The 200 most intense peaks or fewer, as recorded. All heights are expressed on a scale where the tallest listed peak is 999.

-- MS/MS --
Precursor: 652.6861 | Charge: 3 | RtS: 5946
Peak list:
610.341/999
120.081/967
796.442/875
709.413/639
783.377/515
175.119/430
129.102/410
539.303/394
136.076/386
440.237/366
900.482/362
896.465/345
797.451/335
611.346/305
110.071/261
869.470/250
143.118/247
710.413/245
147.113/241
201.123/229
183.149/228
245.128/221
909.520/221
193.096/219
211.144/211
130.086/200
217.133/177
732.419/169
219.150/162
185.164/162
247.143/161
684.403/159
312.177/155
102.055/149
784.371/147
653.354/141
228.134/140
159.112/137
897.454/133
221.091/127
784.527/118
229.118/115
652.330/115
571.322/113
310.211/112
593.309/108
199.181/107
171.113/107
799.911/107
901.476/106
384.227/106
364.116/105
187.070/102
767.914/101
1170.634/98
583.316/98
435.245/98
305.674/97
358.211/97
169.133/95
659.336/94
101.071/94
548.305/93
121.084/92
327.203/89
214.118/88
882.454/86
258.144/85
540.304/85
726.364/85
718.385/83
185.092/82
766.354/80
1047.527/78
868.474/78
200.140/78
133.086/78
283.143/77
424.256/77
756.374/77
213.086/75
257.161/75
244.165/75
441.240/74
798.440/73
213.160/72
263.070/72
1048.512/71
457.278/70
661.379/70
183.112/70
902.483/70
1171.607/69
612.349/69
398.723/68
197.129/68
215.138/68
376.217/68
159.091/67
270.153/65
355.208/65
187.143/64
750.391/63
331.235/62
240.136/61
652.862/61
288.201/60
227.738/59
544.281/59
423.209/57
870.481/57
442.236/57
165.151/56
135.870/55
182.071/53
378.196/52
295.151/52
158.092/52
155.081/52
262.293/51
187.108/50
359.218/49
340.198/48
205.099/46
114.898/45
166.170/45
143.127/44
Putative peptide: FPLVNLTDM[+15.9949]LSVAVQHR, 99%
Modified residues: oxidation on M9; Chemical formula: C87H142N24O25S; Calculated mass: 1955.0299 Da; Backbone bonds with an ion: 14 of 16; Protein match: Focadhesin (FOCAD, Q5VW36)
Peak identities: 175.119 -> y1, 312.177 -> y2, 440.237 -> y3, 539.303 -> y4, 270.153 -> y4^2+, 610.341 -> y5, 305.674 -> y5^2+, 709.413 -> y6, 355.208 -> y6^2+, 796.442 -> y7, 398.723 -> y7^2+, 909.520 -> y8, 750.391 -> y13^2+, 799.911 -> y14^2+, 245.128 -> b2, 358.211 -> b3, 457.278 -> b4, 571.322 -> b5, 684.403 -> b6, 900.482 -> b8, 1047.527 -> b9, 158.092 -> y1-17, 295.151 -> y2-17, 423.209 -> y3-17, 593.309 -> y5-17, 718.385 -> y13-64^2+, 767.914 -> y14-64^2+, 896.465 -> y16-17^2+, 340.198 -> b3-18, 882.454 -> b16-18^2+, 217.133 -> a2, 143.118 -> int VA-28, 159.112 -> int SV-28, 171.113 -> int VA, 183.112 -> int LS-18, 183.149 -> int PL-28, 185.164 -> int LV-28, 187.108 -> int SV, 187.143 -> int LT-28, 197.129 -> int LT-18, 200.140 -> int NL-28, 201.123 -> int LS, 211.144 -> int PL, 213.160 -> int LV, 214.118 -> int VN, 215.138 -> int LT, 228.134 -> int NL, 240.136 -> int SVA-18, 258.144 -> int SVA, 263.070 -> int DM[+15.9949], 310.211 -> int PLV, 327.203 -> int LVN, 364.116 -> int TDM[+15.9949], 424.256 -> int PLVN, 101.071 -> immonium Q, 110.071 -> immonium H, 120.081 -> immonium F, 121.084 -> immonium F 13C, 359.218 -> b3 13C, 441.240 -> y3 13C, 540.304 -> y4 13C, 611.346 -> y5 13C, 612.349 -> y5 13C2, 710.413 -> y6 13C, 797.451 -> y7 13C

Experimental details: The sample analysed here came from Homo sapiens. Sample conditions: strain: VCaP; material: prostate cancer cell line. Digestion of the proteins employed trypsin. Spectra were acquired by HCD fragmentation; the instrument was Q Exactive Plus.